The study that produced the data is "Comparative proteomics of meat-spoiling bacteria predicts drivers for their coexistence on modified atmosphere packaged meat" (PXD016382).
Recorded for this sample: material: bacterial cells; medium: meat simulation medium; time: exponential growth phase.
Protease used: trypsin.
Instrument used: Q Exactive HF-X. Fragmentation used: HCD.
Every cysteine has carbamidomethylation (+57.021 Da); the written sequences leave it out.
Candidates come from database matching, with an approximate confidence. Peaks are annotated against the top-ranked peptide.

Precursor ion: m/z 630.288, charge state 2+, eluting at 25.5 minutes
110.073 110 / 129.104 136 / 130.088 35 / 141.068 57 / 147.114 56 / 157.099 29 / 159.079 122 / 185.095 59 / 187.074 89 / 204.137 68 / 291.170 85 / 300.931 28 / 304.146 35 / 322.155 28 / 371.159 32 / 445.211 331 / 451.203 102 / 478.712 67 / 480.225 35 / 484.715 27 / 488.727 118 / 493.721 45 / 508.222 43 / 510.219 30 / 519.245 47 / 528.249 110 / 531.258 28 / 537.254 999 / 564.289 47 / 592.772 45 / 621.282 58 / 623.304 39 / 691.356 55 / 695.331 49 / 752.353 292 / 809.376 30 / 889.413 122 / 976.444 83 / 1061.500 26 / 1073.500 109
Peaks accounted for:
147.114,y(1)
204.137,y(2)
291.170,y(3)
451.203,y(4)
564.289,y(5)
695.331,y(6)
752.353,y(7)
889.413,y(8)
445.211,y(8)(2+)
976.444,y(9)
488.727,y(9)(2+)
1073.500,y(10)
537.254,y(10)(2+)
187.074,b(2)
371.159,b(4)
508.222,b(5)
809.376,b(8)
129.104,y(1)-18
130.088,y(1)-17
528.249,y(10)-18(2+)
592.772,y(11)-18(2+)
159.079,a(2)
480.225,a(5)
621.282,p-18(2+)
157.099,PS-28 internal
185.095,PS internal
304.146,PSH-18 internal
322.155,PSH internal
510.219,PSHGM internal
623.304,PSHGMI internal
110.073,imm. H
Top hit: GEPSHGMICSGK, confident, 99%
Elemental formula: C50H82N16O18S2 | Share of listed intensity explained: 90% | Cleavages seen: 10 of 11 | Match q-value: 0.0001 | Source protein: DUF4479 and tRNA-binding domain-containing protein (RAK27_15670, A0AAW9JXQ9) | Protein positions: 163-174 | Organism: Carnobacterium maltaromaticum | Precursor neutral mass: 1258.561 Da | Residues the ladder does not order: G1-E2